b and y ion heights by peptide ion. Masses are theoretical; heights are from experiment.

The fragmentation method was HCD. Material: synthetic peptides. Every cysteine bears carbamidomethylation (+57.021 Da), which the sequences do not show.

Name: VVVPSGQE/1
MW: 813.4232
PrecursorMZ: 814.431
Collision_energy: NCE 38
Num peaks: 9
148.060 3 y(1)+
199.144 32 b(2)+
276.119 10 y(2)+
298.213 6 b(3)+
333.140 14 y(3)+
395.265 2 b(4)+
420.173 11 y(4)+
517.225 100 y(5)+
616.294 10 y(6)+

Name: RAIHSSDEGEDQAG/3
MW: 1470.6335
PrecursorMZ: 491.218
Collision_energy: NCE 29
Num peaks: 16
147.076 20 y(2)+
283.164 2 b(5)++
326.680 3 b(6)++
384.193 16 b(7)++
448.715 22 b(8)++
477.225 32 b(9)++
541.747 56 b(10)++
565.320 23 b(5)+
599.260 100 b(11)++
652.353 5 b(6)+
663.289 28 b(12)++
767.379 8 b(7)+
896.422 4 b(8)+
953.444 3 b(9)+
1082.486 2 b(10)+
1197.513 8 b(11)+

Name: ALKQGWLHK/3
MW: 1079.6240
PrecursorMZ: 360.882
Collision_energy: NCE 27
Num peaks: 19
142.589 2 y(2)++
147.113 23 y(1)+
185.128 14 b(2)+
199.132 3 y(3)++
284.172 40 y(2)+
292.171 3 y(4)++
313.223 1 b(3)+
320.682 5 y(5)++
384.711 8 y(6)++
397.256 30 y(3)+
448.759 100 y(7)++
467.767 1 b(8)++
498.303 4 b(5)+
505.301 56 y(8)++
583.335 7 y(4)+
640.357 39 y(5)+
684.383 4 b(6)+
768.415 51 y(6)+
896.510 3 y(7)+

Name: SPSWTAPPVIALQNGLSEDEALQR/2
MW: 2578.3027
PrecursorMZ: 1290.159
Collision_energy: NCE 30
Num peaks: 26
175.119 4 y(1)+
185.092 4 b(2)+
272.124 4 b(3)+
303.178 3 y(2)+
416.262 2 y(3)+
458.203 5 b(4)+
487.299 4 y(4)+
559.251 6 b(5)+
616.341 7 y(5)+
630.288 19 b(6)+
731.368 5 y(6)+
923.462 4 b(9)+
947.443 9 y(8)+
975.518 100 y(18)++
1011.037 4 y(19)++
1036.546 5 b(10)+
1060.527 1 y(9)+
1107.583 1 b(11)+
1117.548 8 y(10)+
1231.591 9 y(11)+
1359.650 8 y(12)+
1472.734 7 y(13)+
1543.771 14 y(14)+
1656.855 8 y(15)+
1852.976 4 y(17)+
1950.029 18 y(18)+

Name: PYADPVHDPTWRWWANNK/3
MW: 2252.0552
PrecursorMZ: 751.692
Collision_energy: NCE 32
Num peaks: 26
147.113 39 y(1)+
261.123 81 b(2)+
261.156 23 y(2)+
332.160 34 b(3)+
375.199 19 y(3)+
446.236 19 y(4)+
447.187 84 b(4)+
448.201 26 b(8)++
544.240 11 b(5)+
632.315 8 y(5)+
643.309 10 b(6)+
679.841 76 y(10)++
718.341 6 b(12)++
737.355 16 y(11)++
780.367 8 b(7)+
805.884 40 y(12)++
818.394 8 y(6)+
855.418 15 y(13)++
895.394 47 b(8)+
903.945 100 y(14)++
961.458 15 y(15)++
974.495 6 y(7)+
996.977 29 y(16)++
1078.508 21 y(17)++
1358.675 69 y(10)+
1473.702 16 y(11)+

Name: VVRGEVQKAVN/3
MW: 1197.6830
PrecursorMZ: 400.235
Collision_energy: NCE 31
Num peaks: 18
133.061 60 y(1)+
199.144 5 b(2)+
232.129 11 y(2)+
271.158 9 b(5)++
355.245 5 b(3)+
384.722 3 b(7)++
431.261 20 y(4)+
448.769 8 b(8)++
484.288 43 b(9)++
500.780 17 y(9)++
533.822 12 b(10)++
541.309 100 b(5)+
550.315 41 y(10)++
559.320 15 y(5)+
640.378 24 b(6)+
658.388 3 y(6)+
768.436 26 b(7)+
896.531 3 b(8)+

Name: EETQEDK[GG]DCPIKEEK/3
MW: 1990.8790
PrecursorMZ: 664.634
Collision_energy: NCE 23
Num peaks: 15
147.113 5 y(1)+
259.092 21 b(2)+
276.155 19 y(2)+
372.219 5 y(6)++
452.234 24 y(7)++
630.816 13 y(9)++
688.330 31 y(10)++
743.430 9 y(6)+
752.851 47 y(11)++
816.880 23 y(12)++
858.873 11 b(13)++
867.404 100 y(13)++
903.460 3 y(7)+
923.394 5 b(14)++
931.925 9 y(14)++

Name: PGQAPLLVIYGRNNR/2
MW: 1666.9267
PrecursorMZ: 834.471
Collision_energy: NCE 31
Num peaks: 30
155.081 5 b(2)+
175.119 33 y(1)+
283.140 100 b(3)+
289.162 6 y(2)+
354.177 78 b(4)+
403.205 12 y(3)+
451.230 7 b(5)+
564.314 10 b(6)+
616.327 7 y(5)+
657.886 56 y(11)++
677.398 19 b(7)+
690.393 6 b(13)++
693.404 22 y(12)++
747.415 3 b(14)++
757.434 15 y(13)++
776.466 16 b(8)+
779.391 9 y(6)+
785.944 22 y(14)++
889.551 6 b(9)+
892.475 13 y(7)+
991.543 13 y(8)+
1052.614 3 b(10)+
1104.627 6 y(9)+
1217.711 3 y(10)+
1265.736 3 b(12)+
1314.764 32 y(11)+
1379.779 3 b(13)+
1385.801 5 y(12)+
1493.822 13 b(14)+
1513.860 5 y(13)+

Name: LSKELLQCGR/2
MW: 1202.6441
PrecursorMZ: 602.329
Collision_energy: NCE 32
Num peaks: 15
175.119 18 y(1)+
201.123 10 b(2)+
232.140 7 y(2)+
329.218 10 b(3)+
392.171 14 y(3)+
458.261 26 b(4)+
502.271 62 y(8)++
520.230 42 y(4)+
545.787 58 y(9)++
571.345 12 b(5)+
633.314 65 y(5)+
746.398 81 y(6)+
875.440 100 y(7)+
1003.535 17 y(8)+
1090.567 10 y(9)+

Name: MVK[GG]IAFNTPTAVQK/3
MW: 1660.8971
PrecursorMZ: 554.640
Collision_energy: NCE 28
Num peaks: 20
147.113 12 y(1)+
231.116 13 b(2)+
275.171 4 y(2)+
322.192 32 y(6)++
372.716 5 y(7)++
374.240 4 y(3)+
445.277 6 y(4)+
459.747 3 b(7)++
473.254 9 b(3)+
510.271 7 b(8)++
546.325 12 y(5)+
586.338 9 b(4)+
643.377 100 y(6)+
657.375 10 b(5)+
716.401 10 y(12)++
744.425 18 y(7)+
765.936 4 y(13)++
804.444 11 b(6)+
858.468 8 y(8)+
918.487 7 b(7)+